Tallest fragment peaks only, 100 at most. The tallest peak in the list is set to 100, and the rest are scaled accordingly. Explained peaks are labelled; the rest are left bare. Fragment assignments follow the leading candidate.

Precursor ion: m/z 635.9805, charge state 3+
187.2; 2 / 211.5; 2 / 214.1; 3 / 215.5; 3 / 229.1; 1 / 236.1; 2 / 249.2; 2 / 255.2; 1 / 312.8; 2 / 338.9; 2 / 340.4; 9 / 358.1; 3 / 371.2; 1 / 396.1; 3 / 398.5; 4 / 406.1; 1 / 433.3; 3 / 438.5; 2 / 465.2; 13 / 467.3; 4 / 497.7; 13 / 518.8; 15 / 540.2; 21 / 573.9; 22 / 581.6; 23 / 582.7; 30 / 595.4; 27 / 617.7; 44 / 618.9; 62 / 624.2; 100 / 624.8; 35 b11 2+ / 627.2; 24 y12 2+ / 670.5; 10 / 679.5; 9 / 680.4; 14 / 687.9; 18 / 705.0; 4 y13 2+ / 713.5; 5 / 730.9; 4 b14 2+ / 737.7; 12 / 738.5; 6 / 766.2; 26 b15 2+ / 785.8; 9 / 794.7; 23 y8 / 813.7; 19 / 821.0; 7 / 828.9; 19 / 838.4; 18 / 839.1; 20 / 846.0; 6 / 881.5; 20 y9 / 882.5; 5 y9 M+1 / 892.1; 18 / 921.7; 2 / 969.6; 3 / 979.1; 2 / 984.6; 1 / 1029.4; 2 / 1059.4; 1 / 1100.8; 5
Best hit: (pyro)-QAEADRSQRSHGGPALSR
Conf.: confident, 99%
Calculated monoisotopic mass: 1904.9201 Da; Precursor error: -0.2 ppm; Intensity explained: 18%; Bond coverage: 7 of 17; Protein: Diacylglycerol O-acyltransferase 2 (DGAT2, Q96PD7); Precursor neutral mass: 1904.920 Da; Order not fixed by the main ion series: Q1-D5, S7-R9, G12-P14, L16-R18

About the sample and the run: Source organism: Homo sapiens. Digestion enzyme: trypsin. MS2 resolution: low (0.5 m/z tolerance).